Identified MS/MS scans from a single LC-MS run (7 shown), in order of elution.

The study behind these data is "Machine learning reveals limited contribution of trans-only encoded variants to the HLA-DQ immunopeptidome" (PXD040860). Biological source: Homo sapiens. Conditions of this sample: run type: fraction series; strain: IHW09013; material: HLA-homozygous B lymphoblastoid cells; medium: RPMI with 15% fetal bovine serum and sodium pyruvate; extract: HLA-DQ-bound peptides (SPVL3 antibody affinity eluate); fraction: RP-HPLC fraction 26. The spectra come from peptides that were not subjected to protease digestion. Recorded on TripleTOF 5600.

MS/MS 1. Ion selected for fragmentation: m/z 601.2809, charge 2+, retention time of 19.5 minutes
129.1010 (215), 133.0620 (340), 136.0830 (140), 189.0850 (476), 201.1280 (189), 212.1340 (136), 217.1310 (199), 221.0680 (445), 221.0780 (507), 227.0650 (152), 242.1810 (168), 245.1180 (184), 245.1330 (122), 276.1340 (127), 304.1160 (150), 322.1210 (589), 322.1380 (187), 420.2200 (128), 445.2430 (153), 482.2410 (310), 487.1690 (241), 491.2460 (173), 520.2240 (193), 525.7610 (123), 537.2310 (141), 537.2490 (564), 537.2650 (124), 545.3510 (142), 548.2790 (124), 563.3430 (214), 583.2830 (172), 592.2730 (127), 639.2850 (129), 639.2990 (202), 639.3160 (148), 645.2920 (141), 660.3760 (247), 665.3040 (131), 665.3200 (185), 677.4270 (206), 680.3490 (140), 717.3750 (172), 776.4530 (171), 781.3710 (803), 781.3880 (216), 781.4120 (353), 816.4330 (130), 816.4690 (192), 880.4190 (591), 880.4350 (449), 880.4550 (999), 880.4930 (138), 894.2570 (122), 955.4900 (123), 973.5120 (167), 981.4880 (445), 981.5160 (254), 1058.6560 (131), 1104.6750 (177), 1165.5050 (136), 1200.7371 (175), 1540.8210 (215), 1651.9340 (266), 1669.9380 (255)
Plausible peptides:
  M(ox)KFNPFVTSD	secure, 99%
Marked peaks:
| m/z | ion |
|---|---|
| 221.0780 | y2 |
| 276.1340 | b2 |
| 304.1160 | y3-H2O |
| 322.1210 | y3 |
| 445.2430 | int(PFVT) |
| 482.2410 | b8-H2O 2+ |
| 491.2460 | b8 2+ |
| 520.2240 | b4-NH3 |
| 525.7610 | b9-H2O 2+ |
| 537.2490 | b4 |
| 592.2730 | precursor-H2O 2+ |
| 665.3200 | y6 |
| 717.3750 | b6-CH4SO |
| 781.3710 | b6 |
| 816.4330 | b7-CH4SO |
| 880.4350 | b7 |
| 981.4880 | b8 |

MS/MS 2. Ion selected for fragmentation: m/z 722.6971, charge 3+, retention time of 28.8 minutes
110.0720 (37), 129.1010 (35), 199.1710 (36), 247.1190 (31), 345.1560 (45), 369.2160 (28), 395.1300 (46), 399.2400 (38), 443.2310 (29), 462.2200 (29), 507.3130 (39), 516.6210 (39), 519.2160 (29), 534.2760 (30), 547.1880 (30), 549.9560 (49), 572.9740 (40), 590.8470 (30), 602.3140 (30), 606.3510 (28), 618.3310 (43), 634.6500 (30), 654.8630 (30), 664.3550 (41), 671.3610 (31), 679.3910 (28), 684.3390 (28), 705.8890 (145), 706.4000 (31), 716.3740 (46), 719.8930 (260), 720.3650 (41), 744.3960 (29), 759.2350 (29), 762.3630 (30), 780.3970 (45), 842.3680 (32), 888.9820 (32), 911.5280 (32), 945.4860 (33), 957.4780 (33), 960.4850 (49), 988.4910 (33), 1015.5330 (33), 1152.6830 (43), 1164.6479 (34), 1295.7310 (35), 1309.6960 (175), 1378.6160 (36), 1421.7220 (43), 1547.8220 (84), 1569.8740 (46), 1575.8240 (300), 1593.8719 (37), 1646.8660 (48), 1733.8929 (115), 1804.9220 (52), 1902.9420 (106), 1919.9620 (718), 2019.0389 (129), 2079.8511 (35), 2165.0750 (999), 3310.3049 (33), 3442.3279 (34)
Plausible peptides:
  NIRNWIRNIEEHASADVE	secure, 99%
Marked peaks:
| m/z | ion |
|---|---|
| 110.0720 | imm. H |
| 399.2400 | b6 2+ |
| 590.8470 | b9 2+ |
| 684.3390 | b5 |
| 719.8930 | b11 2+ |
| 780.3970 | b6-NH3 |
| 960.4850 | b16 2+ |
| 1309.6960 | b10 |
| 1421.7220 | b11-NH3 |
| 1547.8220 | a12 |
| 1575.8240 | b12 |
| 1646.8660 | b13 |
| 1733.8929 | b14 |
| 1804.9220 | b15 |
| 1902.9420 | b16-NH3 |
| 1919.9620 | b16 |
| 2019.0389 | b17 |

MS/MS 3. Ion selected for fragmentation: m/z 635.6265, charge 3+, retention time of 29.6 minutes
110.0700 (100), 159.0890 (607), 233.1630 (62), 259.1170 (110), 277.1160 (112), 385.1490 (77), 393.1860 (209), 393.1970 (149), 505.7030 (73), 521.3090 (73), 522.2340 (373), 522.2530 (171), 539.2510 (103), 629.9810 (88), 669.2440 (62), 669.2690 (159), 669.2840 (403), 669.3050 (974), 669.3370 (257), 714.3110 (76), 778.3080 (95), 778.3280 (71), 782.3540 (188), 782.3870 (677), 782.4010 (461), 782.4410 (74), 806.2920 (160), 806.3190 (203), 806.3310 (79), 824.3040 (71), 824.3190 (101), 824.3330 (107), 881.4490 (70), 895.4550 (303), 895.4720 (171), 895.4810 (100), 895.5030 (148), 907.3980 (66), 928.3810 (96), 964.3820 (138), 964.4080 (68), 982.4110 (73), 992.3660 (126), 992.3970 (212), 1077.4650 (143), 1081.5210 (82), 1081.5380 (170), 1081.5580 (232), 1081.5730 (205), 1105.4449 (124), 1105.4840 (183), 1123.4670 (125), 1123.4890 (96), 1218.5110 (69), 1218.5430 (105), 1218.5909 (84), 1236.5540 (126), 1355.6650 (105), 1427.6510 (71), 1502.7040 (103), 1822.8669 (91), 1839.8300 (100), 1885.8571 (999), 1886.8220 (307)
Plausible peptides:
  ESWM(ox)HHWLLFEMSR	secure, 99%
Marked peaks:
| m/z | ion |
|---|---|
| 110.0700 | imm. H |
| 159.0890 | imm. W |
| 277.1160 | int(FE) |
| 385.1490 | b3-H2O |
| 393.1860 | y3 |
| 505.7030 | b7 2+ |
| 522.2340 | y4 |
| 669.2440 | b5-H2O |
| 669.3050 | y5 |
| 669.3370 | y10-H2O 2+ |
| 782.3870 | y6 |
| 806.2920 | b6-H2O |
| 824.3190 | b6 |
| 895.4720 | y7 |
| 992.3970 | b7-H2O |
| 1081.5580 | y8 |
| 1105.4840 | b8-H2O |
| 1123.4670 | b8 |
| 1218.5430 | b9-H2O |
| 1218.5909 | y9 |
| 1236.5540 | b9 |
| 1355.6650 | y10 |
| 1502.7040 | y11 |

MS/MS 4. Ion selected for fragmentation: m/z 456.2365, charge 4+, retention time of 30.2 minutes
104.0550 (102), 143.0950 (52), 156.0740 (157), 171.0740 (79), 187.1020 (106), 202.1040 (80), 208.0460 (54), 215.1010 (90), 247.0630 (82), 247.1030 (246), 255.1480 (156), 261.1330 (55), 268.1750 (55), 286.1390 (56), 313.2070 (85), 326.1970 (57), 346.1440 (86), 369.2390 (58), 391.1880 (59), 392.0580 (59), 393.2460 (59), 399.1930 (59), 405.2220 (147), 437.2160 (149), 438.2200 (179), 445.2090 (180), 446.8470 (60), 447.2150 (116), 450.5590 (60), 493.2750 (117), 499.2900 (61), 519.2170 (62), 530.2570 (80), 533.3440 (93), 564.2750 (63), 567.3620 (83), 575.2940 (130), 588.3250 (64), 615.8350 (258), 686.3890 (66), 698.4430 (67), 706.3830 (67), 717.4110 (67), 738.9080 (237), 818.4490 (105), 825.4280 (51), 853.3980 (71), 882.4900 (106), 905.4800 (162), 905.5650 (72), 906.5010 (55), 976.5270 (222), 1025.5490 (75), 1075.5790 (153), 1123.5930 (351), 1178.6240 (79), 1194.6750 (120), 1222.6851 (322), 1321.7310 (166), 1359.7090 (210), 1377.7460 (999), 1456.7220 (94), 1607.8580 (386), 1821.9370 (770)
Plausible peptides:
  VDMVFASFIRKASDVH	probable, 90%
Marked peaks:
| m/z | ion |
|---|---|
| 104.0550 | imm. M |
| 156.0740 | y1 |
| 187.1020 | a2 |
| 215.1010 | b2 |
| 255.1480 | y2 |
| 346.1440 | b3 |
| 445.2090 | b4 |
| 575.2940 | b10-NH3 2+ |
| 615.8350 | y11 2+ |
| 738.9080 | y13 2+ |
| 825.4280 | b15-NH3 2+ |
| 853.3980 | y15-NH3 2+ |
| 1359.7090 | y12-H2O |
| 1377.7460 | y12 |
| 1607.8580 | y14 |
| 1821.9370 | precursor |

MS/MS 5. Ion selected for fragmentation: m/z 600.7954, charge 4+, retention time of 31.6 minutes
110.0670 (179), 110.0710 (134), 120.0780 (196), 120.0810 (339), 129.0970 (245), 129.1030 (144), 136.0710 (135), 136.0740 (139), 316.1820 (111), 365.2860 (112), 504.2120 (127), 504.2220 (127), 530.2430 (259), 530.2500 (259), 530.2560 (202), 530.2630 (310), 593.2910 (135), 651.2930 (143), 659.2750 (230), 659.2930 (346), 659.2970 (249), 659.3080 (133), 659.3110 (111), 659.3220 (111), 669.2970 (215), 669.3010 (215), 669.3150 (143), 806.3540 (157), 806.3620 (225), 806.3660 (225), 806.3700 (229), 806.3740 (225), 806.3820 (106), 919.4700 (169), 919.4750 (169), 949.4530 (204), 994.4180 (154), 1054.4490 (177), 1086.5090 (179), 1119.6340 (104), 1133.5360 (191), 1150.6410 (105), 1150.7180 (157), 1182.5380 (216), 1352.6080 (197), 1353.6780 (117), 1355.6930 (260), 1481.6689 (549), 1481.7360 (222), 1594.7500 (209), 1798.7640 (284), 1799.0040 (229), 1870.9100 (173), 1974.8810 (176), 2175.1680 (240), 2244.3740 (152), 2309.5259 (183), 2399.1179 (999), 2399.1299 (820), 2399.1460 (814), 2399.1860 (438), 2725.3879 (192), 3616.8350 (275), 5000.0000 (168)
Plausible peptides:
  KVFESWMHHWLLFEMSRH	probable, 90%
Marked peaks:
| m/z | ion |
|---|---|
| 110.0710 | imm. H |
| 120.0810 | imm. F |
| 530.2500 | y4 |
| 659.2930 | y5 |
| 669.3150 | y10-H2O 2+ |
| 806.3620 | y6 |
| 919.4700 | y7 |
| 1182.5380 | b9 |
| 1355.6930 | y10 |
| 1481.7360 | b11 |
| 1594.7500 | b12 |
| 1870.9100 | b14 |

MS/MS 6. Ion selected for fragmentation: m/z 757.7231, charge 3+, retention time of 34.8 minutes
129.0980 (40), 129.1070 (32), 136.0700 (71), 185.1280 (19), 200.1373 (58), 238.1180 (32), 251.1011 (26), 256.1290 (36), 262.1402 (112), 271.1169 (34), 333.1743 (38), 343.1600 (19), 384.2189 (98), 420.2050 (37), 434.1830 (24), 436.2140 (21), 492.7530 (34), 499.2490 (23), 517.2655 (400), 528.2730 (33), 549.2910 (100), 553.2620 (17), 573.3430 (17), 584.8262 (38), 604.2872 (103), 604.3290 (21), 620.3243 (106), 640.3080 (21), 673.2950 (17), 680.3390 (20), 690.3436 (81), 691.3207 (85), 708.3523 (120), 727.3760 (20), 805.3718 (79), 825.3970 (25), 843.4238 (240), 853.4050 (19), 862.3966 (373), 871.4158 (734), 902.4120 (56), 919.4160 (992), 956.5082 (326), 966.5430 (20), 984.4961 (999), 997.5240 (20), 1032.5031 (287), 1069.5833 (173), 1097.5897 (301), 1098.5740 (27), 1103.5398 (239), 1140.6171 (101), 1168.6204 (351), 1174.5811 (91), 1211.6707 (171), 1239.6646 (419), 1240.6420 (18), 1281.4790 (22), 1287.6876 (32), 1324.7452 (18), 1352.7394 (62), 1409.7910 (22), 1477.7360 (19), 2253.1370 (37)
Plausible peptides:
  MRYVASYLLAALGGNSSPSAKD	secure, 99%
Marked peaks:
| m/z | ion |
|---|---|
| 136.0700 | b2-NH3 2+ |
| 185.1280 | int(LA) |
| 200.1373 | int(AK) |
| 238.1180 | int(PSA-H2O) |
| 251.1011 | int(SY) |
| 256.1290 | int(PSA) |
| 262.1402 | y2 |
| 271.1169 | b2-NH3 |
| 333.1743 | y3 |
| 343.1600 | int(SPSA) |
| 420.2050 | y4 |
| 434.1830 | b3-NH3 |
| 436.2140 | b7 2+ |
| 492.7530 | b8 2+ |
| 499.2490 | y5-H2O |
| 517.2655 | y5 |
| 549.2910 | b9 2+ |
| 584.8262 | b10 2+ |
| 604.2872 | y6 |
| 620.3243 | b11 2+ |
| 690.3436 | b6-H2O |
| 691.3207 | y7 |
| 708.3523 | b6 |
| 805.3718 | y8 |
| 843.4238 | a7 |
| 853.4050 | b7-H2O |
| 862.3966 | y9 |
| 871.4158 | b7 |
| 902.4120 | y10-NH3 |
| 919.4160 | y10 |
| 956.5082 | a8 |
| 984.4961 | b8 |
| 1032.5031 | y11 |
| 1069.5833 | b21 2+ |
| 1097.5897 | b9 |
| 1103.5398 | y12 |
| 1140.6171 | a10 |
| 1168.6204 | b10 |
| 1174.5811 | y13 |
| 1211.6707 | a11 |
| 1239.6646 | b11 |
| 1287.6876 | y14 |
| 1324.7452 | a12 |
| 1352.7394 | b12 |
| 1409.7910 | b13 |

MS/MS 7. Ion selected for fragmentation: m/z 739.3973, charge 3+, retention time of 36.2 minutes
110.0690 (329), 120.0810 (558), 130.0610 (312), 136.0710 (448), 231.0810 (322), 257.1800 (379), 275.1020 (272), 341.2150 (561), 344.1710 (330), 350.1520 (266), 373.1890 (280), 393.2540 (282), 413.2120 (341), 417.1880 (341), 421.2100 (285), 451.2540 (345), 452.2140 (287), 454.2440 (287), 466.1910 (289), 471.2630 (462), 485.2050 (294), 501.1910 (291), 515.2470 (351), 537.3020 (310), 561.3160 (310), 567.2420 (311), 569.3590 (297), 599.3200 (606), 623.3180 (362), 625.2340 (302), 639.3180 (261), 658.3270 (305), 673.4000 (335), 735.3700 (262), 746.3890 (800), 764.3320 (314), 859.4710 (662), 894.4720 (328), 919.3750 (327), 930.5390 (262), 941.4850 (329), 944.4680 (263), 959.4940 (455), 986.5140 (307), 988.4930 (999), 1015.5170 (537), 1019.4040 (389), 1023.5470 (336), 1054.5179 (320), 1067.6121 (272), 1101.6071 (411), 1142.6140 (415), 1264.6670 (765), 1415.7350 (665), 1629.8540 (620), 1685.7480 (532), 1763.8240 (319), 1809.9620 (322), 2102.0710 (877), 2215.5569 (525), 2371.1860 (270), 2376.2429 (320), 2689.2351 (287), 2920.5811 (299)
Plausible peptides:
  IGASFFNSKYLELFQRQPA	secure, 99%
Marked peaks:
| m/z | ion |
|---|---|
| 120.0810 | imm. F |
| 454.2440 | y4-NH3 |
| 471.2630 | y4 |
| 599.3200 | y5 |
| 623.3180 | b6 |
| 746.3890 | y6 |
| 859.4710 | y7 |
| 944.4680 | y15 2+ |
| 988.4930 | y8 |
| 1015.5170 | b17 2+ |
| 1023.5470 | y17 2+ |
| 1101.6071 | y9 |
| 1264.6670 | y10 |